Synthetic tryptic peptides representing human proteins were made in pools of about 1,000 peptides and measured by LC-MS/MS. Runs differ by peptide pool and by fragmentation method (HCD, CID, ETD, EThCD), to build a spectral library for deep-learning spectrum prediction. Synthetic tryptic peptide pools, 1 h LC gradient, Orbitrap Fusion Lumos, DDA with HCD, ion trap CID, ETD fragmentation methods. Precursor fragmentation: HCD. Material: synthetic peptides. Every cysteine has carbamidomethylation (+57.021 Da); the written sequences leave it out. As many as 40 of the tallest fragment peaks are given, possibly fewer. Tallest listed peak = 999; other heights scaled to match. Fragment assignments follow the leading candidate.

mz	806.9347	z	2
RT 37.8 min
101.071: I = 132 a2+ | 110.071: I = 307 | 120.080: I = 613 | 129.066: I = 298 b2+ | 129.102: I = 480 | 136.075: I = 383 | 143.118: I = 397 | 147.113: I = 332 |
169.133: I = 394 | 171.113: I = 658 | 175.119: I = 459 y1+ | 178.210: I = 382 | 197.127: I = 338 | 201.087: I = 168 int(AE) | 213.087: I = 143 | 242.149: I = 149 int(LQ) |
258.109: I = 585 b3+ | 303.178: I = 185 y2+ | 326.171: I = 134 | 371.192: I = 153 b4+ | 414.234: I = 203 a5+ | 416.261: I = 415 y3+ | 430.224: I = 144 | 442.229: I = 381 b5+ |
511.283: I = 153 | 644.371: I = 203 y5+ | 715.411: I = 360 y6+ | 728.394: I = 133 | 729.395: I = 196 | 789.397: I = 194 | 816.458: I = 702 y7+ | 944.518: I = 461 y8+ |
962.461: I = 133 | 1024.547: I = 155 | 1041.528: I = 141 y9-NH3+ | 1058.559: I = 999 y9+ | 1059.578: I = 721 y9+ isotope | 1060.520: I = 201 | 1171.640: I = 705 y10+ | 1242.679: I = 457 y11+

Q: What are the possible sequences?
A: GAELALNQTAEVLQR
Confidence: 0.99